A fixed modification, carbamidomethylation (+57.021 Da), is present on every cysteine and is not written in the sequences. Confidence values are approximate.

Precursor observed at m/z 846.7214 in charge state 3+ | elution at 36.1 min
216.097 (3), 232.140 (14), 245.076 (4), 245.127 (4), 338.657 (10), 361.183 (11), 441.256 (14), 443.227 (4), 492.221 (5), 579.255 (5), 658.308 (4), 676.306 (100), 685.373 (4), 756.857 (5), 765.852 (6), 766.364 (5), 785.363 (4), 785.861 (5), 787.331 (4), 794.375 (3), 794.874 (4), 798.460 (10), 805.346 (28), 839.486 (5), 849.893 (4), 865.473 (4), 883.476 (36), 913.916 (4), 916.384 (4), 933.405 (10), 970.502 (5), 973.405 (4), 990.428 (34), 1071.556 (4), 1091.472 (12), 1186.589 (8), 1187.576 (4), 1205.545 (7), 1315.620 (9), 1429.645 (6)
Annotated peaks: y2 +GR at 232.140, y3 +E at 361.183, y4 +M at 492.221, y5 +S at 579.255, y6 +P at 676.306, y6++ at 338.657, y7 +E at 805.346, y8 +Q at 933.405, y9 +G at 990.428, y10 +T at 1091.472, y7-H2O at 787.331, y8-NH3 at 916.384, y9-NH3 at 973.405, b11-H2O at 1315.620, b12-H2O at 1429.645, b13-H2O++ at 765.852, int. NT at 216.097, int. DE at 245.076, int. PF at 245.127
Best hit: NLRPFICSTDENTGQEPSMEGR (confidence 0.90)
Molecular formula: C103H164N32O39S2 | Monoisotopic mass: 2537.1275 Da | Explained intensity: 66% | Cleavages seen: 9 of 21 | Protein match: Signal-transducing adaptor protein 1 (STAP1, Q9ULZ2) | Species: Homo sapiens | Observed mass: 2537.142 Da | Stretches of unproven order: N1-N12, G21-R22

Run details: Derived from Homo sapiens. Fragment ions were generated by HCD.